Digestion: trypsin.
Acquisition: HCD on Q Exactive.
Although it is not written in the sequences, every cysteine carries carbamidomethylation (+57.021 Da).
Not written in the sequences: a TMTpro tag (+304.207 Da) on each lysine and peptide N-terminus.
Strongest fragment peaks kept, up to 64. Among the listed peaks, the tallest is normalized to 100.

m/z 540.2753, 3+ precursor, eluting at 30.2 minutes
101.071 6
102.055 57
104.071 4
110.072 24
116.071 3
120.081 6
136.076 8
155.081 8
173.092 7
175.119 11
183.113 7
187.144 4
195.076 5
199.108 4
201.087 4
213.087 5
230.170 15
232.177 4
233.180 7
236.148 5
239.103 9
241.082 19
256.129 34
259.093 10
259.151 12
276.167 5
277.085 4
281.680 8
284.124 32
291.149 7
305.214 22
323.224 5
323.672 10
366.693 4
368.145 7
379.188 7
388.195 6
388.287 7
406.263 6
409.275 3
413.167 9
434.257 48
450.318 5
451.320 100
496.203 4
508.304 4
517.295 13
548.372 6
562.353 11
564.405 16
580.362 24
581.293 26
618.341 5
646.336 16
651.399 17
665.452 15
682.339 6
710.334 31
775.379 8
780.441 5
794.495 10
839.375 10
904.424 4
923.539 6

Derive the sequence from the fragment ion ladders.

The precursor's neutral mass is 1617.804 Da, given m/z 540.2753 and charge 3+.

y ions read from the C-terminal end; the starting point is water plus a proton (19.018):
y1 451.320: +432.302 = K(+304.21)
y2 580.362: +129.042 = E
y3 651.399: +71.037 = A
y4 780.441: +129.042 = E
Whole peptide (MH+) minus the last y ion: 838.37 = a gap (residues unknown)

Series: b; read from: N-terminus; start: a proton (1.007):
b1 434.257: +433.250 = E with the terminal +304.21
b2 581.293: +147.036 = M(+15.99)
b3 710.334: +129.041 = E
b4 839.375: +129.041 = E

The match is the peptide EM(ox)EEEAEK. Its calculated mass is 1617.805 Da.

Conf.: firm
Fragment ions:
451.320	y1
102.055	Imm-E
434.257	b1
710.334	b3
581.293	b2
580.362	y2
305.214	intact tag
651.399	y3
646.336	b3-CH4SO
517.295	b2-CH4SO
562.353	y2-H2O
839.375	b4
775.379	b4-CH4SO
281.680	y2-H2O^2
682.339	a3
406.263	a1
780.441	y4
904.424	b5-CH4SO